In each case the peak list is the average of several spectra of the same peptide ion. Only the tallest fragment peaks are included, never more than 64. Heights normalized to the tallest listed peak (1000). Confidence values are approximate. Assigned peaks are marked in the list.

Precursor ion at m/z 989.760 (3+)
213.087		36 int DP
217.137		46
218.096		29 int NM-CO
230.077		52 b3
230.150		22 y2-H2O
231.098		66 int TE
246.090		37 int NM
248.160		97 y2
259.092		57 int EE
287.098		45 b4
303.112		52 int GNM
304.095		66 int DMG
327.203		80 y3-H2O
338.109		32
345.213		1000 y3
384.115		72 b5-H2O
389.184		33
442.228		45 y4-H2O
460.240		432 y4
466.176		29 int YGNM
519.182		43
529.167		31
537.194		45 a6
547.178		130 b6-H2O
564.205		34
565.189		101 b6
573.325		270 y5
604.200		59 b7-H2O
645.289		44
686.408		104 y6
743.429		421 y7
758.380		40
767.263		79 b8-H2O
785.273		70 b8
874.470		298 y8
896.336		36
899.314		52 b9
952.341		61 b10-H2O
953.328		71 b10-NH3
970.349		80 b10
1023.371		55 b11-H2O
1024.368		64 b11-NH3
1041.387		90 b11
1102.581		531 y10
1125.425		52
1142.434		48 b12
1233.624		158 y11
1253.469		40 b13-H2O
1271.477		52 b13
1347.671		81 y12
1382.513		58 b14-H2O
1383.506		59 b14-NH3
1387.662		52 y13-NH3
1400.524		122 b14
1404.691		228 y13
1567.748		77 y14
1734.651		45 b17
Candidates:
1. GGDGN(+0.98)YGYNAATEEYGNMIDMGILDPTK 0.95
PTMs: deamidation on N5; Bonds covered: 21 of 27; From protein: Chaperonin GroEL (groEL, P0A6F5); Protein positions: 471-498; Order taken from the database: G1-D3, N5-Y6, G7-Y8, I19-D20, T27-K28

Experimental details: Sample organism: Escherichia coli. Spectra were acquired by HCD fragmentation.